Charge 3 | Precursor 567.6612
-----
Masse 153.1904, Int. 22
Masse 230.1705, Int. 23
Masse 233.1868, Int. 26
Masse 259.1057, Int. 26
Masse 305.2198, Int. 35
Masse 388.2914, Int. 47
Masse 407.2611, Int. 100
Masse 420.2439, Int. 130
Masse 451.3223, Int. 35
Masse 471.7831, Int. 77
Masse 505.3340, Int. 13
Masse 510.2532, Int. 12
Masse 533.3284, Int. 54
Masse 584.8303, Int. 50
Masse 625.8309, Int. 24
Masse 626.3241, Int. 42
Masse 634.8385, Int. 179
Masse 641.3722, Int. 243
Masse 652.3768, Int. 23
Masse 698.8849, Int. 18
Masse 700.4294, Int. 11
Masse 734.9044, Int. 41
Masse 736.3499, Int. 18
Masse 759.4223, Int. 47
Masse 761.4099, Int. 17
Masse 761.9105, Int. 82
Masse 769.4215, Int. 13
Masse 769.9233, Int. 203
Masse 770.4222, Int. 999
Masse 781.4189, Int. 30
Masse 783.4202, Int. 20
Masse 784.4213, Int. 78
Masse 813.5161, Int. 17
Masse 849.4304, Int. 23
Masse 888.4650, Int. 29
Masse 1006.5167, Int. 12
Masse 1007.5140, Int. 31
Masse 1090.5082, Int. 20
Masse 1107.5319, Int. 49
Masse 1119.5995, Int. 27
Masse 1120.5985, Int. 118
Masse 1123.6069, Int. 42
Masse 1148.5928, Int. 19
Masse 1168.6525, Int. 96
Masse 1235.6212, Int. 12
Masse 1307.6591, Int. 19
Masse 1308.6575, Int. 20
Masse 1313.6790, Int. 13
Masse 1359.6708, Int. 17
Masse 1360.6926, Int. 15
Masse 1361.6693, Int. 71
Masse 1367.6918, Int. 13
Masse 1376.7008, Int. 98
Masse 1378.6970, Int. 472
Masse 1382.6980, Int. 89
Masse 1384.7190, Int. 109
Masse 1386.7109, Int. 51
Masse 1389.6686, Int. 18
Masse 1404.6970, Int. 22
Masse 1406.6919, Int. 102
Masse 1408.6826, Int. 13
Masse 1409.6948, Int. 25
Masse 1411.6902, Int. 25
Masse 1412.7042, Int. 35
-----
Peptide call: none found

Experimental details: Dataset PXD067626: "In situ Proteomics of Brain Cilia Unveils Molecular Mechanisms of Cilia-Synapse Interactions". In terms of species, the sample is from Mus musculus. Recorded for this sample: extract: streptavidin-enriched biotinylated proteins; fraction: fraction 4. Proteolysis: trypsin. The experiment used HCD for fragmentation.